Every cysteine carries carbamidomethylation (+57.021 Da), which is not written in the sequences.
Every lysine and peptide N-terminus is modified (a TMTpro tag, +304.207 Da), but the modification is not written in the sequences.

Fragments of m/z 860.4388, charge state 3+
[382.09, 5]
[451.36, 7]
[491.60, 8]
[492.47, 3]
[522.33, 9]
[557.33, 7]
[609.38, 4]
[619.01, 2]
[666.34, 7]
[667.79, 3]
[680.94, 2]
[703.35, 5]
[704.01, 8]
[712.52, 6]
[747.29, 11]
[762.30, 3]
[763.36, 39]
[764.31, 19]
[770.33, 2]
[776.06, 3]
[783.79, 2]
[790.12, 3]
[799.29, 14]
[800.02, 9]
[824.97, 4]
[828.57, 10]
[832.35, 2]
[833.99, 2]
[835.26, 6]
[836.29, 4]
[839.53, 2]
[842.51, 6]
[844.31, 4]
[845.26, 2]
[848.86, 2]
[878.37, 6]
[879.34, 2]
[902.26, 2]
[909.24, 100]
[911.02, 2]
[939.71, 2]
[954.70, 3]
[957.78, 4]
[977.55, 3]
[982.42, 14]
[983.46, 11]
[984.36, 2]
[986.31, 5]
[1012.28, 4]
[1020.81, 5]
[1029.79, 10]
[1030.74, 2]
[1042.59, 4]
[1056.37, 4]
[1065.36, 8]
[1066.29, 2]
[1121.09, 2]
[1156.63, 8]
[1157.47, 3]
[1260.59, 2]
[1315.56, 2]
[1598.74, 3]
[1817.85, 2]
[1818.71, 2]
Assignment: HDPSLQPWSAS(+27.99)YDPGSAK
Conf.: 85%
Modified residues: formylation on S11
Formula: C103[13C]14H173N25[15N]4O36
Monoisotopic mass: 2578.2949 Da
Precursor mass error: -0.1 ppm
Matched intensity: 62%
Protein: Carbonic anhydrase 3 (Ca3, P16015)
Protein positions: 40-57
Neutral mass: 2578.295 Da
Order not shown by the fragments: H1-D2, P3-Q6, P7-A10, S11-Y12
Peak identities: 451.36 = y_1 | 522.33 = y_2 | 557.33 = b_2 | 609.38 = y_3 | 666.34 = y_4 | 667.79 = b_9-H2O^2+ | 703.35 = b_10-H2O^2+ | 712.52 = b_10^2+ | 763.36 = y_5 | 764.31 = y_5 M+1 | 799.29 = y_12^2+ | 842.51 = b_12-H2O^2+ | 878.37 = y_6 | 879.34 = y_6 M+1 | 909.24 = b_13^2+ | 911.02 = y_14-H2O^2+ | 982.42 = b_6 | 1012.28 = y_16^2+ | 1029.79 = b_16^2+ | 1156.63 = y_8 | 1157.47 = y_8 M+1

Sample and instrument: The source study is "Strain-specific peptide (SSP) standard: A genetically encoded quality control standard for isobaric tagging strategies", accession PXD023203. Source organism: Mus musculus. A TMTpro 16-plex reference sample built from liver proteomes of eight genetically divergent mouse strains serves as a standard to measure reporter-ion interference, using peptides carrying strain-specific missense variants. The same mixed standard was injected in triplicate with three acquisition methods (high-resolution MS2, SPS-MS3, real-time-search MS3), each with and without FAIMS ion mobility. Protein cleavage by trypsin. Acquired on Orbitrap Eclipse with CID. Low-resolution MS/MS; allow 0.5 m/z on fragment masses.